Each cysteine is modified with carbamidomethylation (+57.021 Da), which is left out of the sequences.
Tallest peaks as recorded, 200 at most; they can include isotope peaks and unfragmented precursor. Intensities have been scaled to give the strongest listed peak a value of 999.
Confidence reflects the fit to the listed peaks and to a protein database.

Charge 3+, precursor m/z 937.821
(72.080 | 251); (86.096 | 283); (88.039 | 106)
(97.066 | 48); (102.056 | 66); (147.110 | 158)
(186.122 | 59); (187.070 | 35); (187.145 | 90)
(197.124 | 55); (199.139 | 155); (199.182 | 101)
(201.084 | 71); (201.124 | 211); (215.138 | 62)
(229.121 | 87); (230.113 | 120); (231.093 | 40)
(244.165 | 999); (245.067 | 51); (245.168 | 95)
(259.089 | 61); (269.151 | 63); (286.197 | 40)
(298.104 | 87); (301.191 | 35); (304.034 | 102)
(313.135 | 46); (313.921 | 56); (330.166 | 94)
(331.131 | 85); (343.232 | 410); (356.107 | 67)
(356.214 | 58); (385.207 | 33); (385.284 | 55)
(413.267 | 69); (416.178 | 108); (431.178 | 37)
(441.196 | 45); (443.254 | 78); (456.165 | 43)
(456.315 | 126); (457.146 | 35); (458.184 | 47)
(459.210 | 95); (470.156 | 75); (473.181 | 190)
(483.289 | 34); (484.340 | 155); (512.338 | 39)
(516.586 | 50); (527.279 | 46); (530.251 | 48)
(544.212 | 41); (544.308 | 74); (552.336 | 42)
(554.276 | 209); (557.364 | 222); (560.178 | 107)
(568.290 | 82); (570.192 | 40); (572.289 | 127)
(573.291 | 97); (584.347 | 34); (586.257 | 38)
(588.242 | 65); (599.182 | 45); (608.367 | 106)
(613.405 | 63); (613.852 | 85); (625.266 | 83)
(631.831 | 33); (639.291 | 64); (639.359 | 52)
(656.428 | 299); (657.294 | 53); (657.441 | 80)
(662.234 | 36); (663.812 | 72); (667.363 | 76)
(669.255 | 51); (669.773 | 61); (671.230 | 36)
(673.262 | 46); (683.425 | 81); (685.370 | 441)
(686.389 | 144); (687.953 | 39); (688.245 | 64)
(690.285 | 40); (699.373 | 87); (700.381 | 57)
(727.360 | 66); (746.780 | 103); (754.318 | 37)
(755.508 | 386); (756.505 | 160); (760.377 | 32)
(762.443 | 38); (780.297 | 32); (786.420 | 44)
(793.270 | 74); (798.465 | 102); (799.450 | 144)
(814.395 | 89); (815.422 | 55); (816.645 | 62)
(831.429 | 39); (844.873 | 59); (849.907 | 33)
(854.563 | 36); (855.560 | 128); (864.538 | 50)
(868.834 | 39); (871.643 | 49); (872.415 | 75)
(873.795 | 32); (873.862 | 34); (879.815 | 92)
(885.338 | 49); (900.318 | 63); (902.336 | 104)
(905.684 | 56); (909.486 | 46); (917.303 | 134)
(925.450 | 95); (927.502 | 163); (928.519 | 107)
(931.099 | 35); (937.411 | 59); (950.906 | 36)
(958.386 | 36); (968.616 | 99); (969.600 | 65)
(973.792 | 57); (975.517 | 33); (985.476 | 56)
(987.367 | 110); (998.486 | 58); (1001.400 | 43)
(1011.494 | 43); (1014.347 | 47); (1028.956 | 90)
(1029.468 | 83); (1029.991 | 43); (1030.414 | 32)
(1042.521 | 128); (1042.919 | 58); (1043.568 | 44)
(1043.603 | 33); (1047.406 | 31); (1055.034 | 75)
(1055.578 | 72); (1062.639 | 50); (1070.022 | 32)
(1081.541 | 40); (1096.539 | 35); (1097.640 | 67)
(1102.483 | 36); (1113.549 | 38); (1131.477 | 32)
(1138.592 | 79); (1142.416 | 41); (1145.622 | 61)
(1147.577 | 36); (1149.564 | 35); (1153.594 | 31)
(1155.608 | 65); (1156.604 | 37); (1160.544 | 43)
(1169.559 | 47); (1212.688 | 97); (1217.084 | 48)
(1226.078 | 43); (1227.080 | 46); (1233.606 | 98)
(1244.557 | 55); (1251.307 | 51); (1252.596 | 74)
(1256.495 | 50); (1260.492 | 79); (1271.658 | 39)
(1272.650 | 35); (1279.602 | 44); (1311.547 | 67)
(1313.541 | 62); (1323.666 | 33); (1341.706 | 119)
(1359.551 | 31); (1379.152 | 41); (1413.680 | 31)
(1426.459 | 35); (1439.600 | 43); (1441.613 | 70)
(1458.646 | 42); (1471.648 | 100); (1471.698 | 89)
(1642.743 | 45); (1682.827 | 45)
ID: LDITELLEDLDAEEDENVVVTLVPK 99%
Modifications: none | Monoisotopic mass: 2810.4325 Da | Intensity explained: 41% | Bonds covered: 20 of 24 | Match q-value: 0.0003 | Source protein: Polyphenol oxidase (L484_012131, W9RDC2) | Measured neutral mass: 2810.441 Da
Assignments: 72.080: V immonium, 86.096: L/I immonium, 88.039: D immonium, 102.056: E immonium, 147.110: y1, 187.070: internal DA, 187.145: internal IT-CO, 201.084: internal AE, 201.124: a2, 215.138: internal IT, 229.121: b2, 244.165: y2, 245.168: y2 isotope, 330.166: internal DIT, 343.232: y3, 356.214: internal ELL, 443.254: b4, 456.315: y4, 458.184: internal DENV, 459.210: internal DITE, 554.276: b5-H2O, 557.364: y5, 572.289: b5, 573.291: b5 isotope, 656.428: y6, 667.363: b6-H2O, 685.370: b6, 727.360: y13-NH3 2+, 755.508: y7, 756.505: y7 isotope, 798.465: b7, 854.563: y8, 909.486: b8-H2O, 927.502: b8, 968.616: y9, 998.486: y18-H2O 2+, 1042.521: b9, 1055.034: y19-H2O 2+, 1097.640: y10, 1155.608: b10, 1156.604: b10 isotope, 1212.688: y11, 1323.666: b12-H2O, 1341.706: y12

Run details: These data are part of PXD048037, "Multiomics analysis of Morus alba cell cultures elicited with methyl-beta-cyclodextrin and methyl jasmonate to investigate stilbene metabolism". The biological material was derived from Morus alba. Conditions of this sample: material: suspension culture cells; extract: total protein, phenol extraction, tryptic digest. Proteolysis was carried out with trypsin. The fragmentation method was CID, and the measurements were made on 6550 iFunnel Q-TOF LC/MS.